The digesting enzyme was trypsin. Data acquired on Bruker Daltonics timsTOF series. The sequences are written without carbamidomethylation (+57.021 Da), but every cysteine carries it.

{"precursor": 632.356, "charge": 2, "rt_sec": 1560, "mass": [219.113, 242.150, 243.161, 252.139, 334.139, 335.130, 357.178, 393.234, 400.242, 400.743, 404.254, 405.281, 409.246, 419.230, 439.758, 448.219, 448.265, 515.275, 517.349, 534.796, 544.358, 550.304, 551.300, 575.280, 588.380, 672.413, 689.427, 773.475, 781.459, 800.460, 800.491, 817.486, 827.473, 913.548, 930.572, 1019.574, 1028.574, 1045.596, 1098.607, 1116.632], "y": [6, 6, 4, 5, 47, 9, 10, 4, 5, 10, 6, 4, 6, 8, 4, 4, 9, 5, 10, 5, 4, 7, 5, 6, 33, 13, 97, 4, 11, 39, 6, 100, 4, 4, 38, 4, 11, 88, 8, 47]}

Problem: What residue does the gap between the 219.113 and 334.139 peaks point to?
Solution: Taking the difference yields 115.026, in agreement with aspartate (D), residue mass 115.027.

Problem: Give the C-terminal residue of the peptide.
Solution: R (arginine).

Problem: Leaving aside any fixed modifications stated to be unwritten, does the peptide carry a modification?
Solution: No, nothing to report.

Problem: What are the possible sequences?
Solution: FADLQTALTKR (99%)

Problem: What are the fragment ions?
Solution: y4 at 517.35 | y5 at 588.38 | y6 at 689.43 | y7 at 817.49 | y7++ at 409.25 | y8 at 930.57 | y9 at 1045.60 | y10 at 1116.63 | b2 at 219.11 | b3 at 334.14 | b5 at 575.28 | y7-NH3 at 800.46 | y7-H2O++ at 400.24 | y8-NH3 at 913.55 | y9-NH3 at 1028.57 | y10-NH3++ at 550.30 | internal LQ at 242.15 | internal DLQ at 357.18

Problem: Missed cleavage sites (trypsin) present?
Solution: 1 missed: after K10.

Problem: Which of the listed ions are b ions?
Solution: b2, b3 and b5.

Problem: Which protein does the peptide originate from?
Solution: Uronate isomerase (uxaC, Q8XAI7, Escherichia coli), residues 215 to 225.